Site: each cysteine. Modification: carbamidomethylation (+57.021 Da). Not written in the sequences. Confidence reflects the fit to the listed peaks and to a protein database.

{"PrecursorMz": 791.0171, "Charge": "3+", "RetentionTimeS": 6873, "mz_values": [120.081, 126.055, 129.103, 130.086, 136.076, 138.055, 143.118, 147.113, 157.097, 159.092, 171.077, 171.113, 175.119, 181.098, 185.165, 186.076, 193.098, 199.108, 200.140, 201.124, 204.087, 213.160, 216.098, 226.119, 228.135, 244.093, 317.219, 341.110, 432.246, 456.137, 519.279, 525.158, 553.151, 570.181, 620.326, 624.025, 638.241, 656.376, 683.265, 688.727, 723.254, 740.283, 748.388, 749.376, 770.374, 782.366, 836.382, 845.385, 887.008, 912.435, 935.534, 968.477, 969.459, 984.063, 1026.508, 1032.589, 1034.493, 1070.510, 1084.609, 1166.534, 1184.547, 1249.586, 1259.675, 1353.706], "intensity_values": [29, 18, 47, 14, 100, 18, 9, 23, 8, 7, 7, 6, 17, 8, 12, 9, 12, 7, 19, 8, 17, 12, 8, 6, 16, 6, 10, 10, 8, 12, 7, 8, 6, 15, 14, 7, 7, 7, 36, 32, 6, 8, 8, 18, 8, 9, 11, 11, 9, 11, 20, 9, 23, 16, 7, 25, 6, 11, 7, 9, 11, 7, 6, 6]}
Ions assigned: immonium Y at 136.076 | y1-H2O at 129.103 | b6 at 683.265 | y1 at 147.113 | b5 at 570.181 | y1-NH3 at 130.086 | b4 at 456.137 | y16-NH3 2+ at 836.382 | y3 at 317.219 | b3 at 341.110 | y9 at 968.477 | y11-NH3 at 1166.534 | y7 at 748.388 | b7 at 740.283 | b5-NH3 at 553.151 | b7-NH3 at 723.254
Match: [-17.0265]-QDNDNIGVEGYNTGYETSNGIK
Chance of being right: 90%
Lower-ranked matches: none
Modifications: cyclisation to pyroglutamate on the N-terminus | Calculated mass: 2370.0248 Da | Share of listed intensity explained: 36% | Bond coverage: 9 of 21 | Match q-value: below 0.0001 | Observed mass: 2370.029 Da

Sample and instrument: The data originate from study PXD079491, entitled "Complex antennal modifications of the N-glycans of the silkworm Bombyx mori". The sample was taken from Bombyx mori. Sample details: extract: HILIC glycopeptide enrichment, trypsin in-solution digest. Proteolysis was carried out with trypsin. MS2 spectra: HCD, acquired on Q Exactive HF.